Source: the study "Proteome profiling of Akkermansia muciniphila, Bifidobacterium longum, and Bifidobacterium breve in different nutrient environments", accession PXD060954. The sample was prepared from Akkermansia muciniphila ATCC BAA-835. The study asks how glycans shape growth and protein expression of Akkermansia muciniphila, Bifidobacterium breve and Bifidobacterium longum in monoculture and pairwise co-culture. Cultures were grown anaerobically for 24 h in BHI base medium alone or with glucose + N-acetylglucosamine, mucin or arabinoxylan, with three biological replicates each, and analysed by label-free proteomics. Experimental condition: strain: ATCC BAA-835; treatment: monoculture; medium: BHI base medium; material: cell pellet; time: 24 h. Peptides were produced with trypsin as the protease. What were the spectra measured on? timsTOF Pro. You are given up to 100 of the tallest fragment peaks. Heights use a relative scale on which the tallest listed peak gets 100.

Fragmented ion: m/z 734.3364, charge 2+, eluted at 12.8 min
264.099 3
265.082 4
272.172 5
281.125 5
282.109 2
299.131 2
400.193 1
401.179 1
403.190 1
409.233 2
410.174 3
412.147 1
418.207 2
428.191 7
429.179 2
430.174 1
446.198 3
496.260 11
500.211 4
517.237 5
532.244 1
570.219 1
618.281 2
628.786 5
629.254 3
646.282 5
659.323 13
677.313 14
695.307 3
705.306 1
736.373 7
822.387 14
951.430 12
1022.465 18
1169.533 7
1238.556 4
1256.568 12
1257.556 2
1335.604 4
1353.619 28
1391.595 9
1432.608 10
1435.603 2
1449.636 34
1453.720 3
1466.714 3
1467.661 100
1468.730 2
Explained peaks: 272.172 [y2], 281.125 [b3-18], 282.109 [b3-17], 299.131 [b3], 409.233 [y3], 418.207 [a4], 428.191 [b4-18], 429.179 [b4-17], 446.198 [b4], 496.260 [y4], 500.211 [b5-17], 517.237 [b5], 628.786 [y10(2+)], 629.254 [b6-17], 646.282 [b6], 659.323 [y5], 677.313 [y11(2+)], 695.307 [internal-PSFAEY], 822.387 [y6], 951.430 [y7], 1022.465 [y8], 1169.533 [y9], 1238.556 [y10-18], 1256.568 [y10], 1335.604 [y11-18], 1353.619 [y11], 1467.661 [prec]
Putative IDs:
1. NPSFAEYYSHPR: 99%
Calculated monoisotopic mass: 1466.6579 Da
Mass error: +0.3 ppm
Share of listed intensity explained: 76%
Backbone bonds with an ion: 10 of 11
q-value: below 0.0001
Protein match: Catalase (Amuc_2070, B2UPA8)
Residues: 494-505
Order not shown by the fragments: P11-R12